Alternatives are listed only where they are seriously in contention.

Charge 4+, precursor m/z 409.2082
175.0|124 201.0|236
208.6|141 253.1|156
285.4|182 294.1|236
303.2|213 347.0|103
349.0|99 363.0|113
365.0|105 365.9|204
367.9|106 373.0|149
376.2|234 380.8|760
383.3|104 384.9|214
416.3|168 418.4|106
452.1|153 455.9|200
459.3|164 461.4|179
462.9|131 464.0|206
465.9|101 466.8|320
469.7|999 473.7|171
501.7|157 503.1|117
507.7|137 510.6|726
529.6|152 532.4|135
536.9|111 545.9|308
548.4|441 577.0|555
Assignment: DHKYASLC[+57.0215]NELKR (confidence 0.99)
Modified residues: carbamidomethylation on C8
Elemental formula: C69H112N22O22S
Calculated mass: 1632.8042 Da
Mass error: -0.3 ppm
Matched intensity: 22%
Backbone bonds with an ion: 7 of 12
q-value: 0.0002
Protein match: Acetyl-CoA carboxylase (cut6, P78820)
Residues: 2088-2100
Protein's organism: Schizosaccharomyces pombe
Measured neutral mass: 1632.804 Da
Residues the ladder does not order: D1-H2, K3-Y4, L7-E10
Matched peaks: 175.0 = y(1) | 303.2 = y(2) | 416.3 = y(3) | 466.8 = y(7)++ | 510.6 = y(8)++ | 545.9 = y(9)++ | 253.1 = b(2)

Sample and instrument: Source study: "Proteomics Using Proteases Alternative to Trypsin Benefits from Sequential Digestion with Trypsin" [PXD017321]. Biological source: Schizosaccharomyces pombe OY26. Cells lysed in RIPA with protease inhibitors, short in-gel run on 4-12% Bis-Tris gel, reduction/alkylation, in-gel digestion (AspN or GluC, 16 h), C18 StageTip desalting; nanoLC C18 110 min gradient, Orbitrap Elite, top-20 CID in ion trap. Peptides were generated by digestion with Asp-N. Recorded with CID fragmentation (instrument: LTQ Orbitrap Elite). Fragment masses are of low resolution, good to about 0.5 m/z.